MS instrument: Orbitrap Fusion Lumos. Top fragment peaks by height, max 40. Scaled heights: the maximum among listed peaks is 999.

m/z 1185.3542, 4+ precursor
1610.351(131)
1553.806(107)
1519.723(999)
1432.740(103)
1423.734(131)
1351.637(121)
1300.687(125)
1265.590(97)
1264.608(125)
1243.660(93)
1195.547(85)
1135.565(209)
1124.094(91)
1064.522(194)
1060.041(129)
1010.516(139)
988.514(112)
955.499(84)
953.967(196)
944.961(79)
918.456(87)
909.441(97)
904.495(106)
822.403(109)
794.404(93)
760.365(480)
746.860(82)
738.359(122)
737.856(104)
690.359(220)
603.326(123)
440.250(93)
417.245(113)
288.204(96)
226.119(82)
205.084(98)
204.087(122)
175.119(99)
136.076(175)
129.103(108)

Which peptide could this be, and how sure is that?
YGGLSKDTPLTEETITEAIVKPAANYTIELPASEAC(+57.02)TLSWELR
Est. probability: 0.99

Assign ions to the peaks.
- 175.12: y1 +R
- 288.20: y2 +L
- 417.25: y3 +E
- 603.33: y4 +W
- 690.36: y5 +S
- 904.50: y7 +TL
- 1064.52: y8 +C(+57.02)
- 1135.57: y9 +A
- 1264.61: y10 +E
- 1351.64: y11 +S
- 1519.72: y13 +PA
- 760.37: y13++
- 988.51: y17++
- 822.40: b8
- 746.86: b14++
- 918.46: b17++ +ITE
- 953.97: b18++ +A
- 1010.52: b19++ +I
- 1060.04: b20++ +V
- 1124.09: b21++ +K
- 1243.66: b24++ +PAA
- 1300.69: b25++ +N
- 1432.74: b27++ +YT
- 955.50: b27+++
- 1553.81: b29++ +IE
- 1610.35: b30++ +L
- 737.86: b14-H2O++
- 738.36: b14-NH3++
- 794.40: b15-H2O++
- 909.44: b17-H2O++
- 944.96: b18-H2O++
- 1423.73: b27-H2O++
- 136.08: Y immonium
- 1265.59: y10 iso1